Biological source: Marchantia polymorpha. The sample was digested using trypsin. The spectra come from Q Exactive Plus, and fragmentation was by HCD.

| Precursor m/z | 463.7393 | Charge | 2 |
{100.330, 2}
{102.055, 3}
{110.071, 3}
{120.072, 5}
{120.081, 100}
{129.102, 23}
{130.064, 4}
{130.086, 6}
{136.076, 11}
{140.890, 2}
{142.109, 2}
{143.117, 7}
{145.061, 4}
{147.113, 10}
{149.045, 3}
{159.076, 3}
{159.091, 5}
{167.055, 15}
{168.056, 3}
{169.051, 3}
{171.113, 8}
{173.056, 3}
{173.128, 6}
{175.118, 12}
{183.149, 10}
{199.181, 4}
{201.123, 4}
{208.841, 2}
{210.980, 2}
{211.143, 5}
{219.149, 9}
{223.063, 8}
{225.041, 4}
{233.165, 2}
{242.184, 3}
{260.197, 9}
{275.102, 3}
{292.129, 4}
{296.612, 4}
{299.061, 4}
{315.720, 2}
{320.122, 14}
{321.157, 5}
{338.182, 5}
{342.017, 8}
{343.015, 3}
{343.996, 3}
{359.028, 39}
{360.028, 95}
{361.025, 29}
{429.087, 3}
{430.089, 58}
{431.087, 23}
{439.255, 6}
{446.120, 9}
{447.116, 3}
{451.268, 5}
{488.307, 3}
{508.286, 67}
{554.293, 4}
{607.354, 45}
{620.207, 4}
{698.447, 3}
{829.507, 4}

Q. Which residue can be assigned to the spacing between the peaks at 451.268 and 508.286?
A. Gap: 57.018 | Match: glycine (G) | Residue mass: 57.021

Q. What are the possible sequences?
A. DGFVGLYR [0.99]

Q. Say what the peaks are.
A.
- immonium F, 120.081
- immonium Y, 136.076
- a2, 145.061
- b2, 173.056
- y1, 175.118
- a3, 292.129
- b3, 320.122
- y2-NH3, 321.157
- y2, 338.182
- y3, 451.268
- y4, 508.286
- y5, 607.354

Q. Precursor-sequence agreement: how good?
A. The calculated m/z equals 463.7402; accordingly, the error equals -1.9 ppm.

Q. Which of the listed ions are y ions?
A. y1, y2, y3, y4 and y5.

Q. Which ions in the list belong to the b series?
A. b2 and b3.